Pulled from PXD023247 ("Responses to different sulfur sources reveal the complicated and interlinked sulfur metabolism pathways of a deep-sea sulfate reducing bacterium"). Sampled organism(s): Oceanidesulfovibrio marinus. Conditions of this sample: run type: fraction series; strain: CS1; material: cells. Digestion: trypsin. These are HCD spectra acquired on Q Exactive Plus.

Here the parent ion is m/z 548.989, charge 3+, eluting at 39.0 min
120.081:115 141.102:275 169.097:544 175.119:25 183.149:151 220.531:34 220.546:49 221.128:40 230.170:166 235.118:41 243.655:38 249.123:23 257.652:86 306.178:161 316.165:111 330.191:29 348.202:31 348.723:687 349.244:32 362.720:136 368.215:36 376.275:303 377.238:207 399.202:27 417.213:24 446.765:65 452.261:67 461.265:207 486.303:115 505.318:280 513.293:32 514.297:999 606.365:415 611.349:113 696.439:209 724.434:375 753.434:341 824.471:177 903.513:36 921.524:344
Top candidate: (+229.16)-FHPLPAFTEK(+229.16), very strong
Modified residues: a TMT 6/10/11-plex tag on the N-terminus and a TMT 6/10/11-plex tag on K10; Formula: C74[13C]8H123N15[15N]2O18; Theoretical neutral mass: 1643.9441 Da; Bond coverage: 9 of 9; From protein: Pyruvate kinase (pyk, A0A6P1ZLP8)
Fragment matches:
- y1, 376.275
- y2, 505.318
- y3, 606.365
- y4, 753.434
- y5, 824.471
- y6, 921.524
- y6++, 461.265
- b1, 377.238
- b2, 514.297
- b2++, 257.652
- b3, 611.349
- b3++, 306.178
- b4, 724.434
- b4++, 362.720
- b6++, 446.765
- y4-H2O++, 368.215
- y6-H2O, 903.513
- y6-H2O++, 452.261
- a1, 349.244
- a2, 486.303
- a4, 696.439
- internal-PA-CO, 141.102
- internal-PA, 169.097
- internal-FT-CO, 221.128
- internal-HP, 235.118
- internal-FT, 249.123
- internal-PAF, 316.165
- internal-HPL, 348.202
- internal-PAFT, 417.213
- immonium F, 120.081
- tag ion, 230.170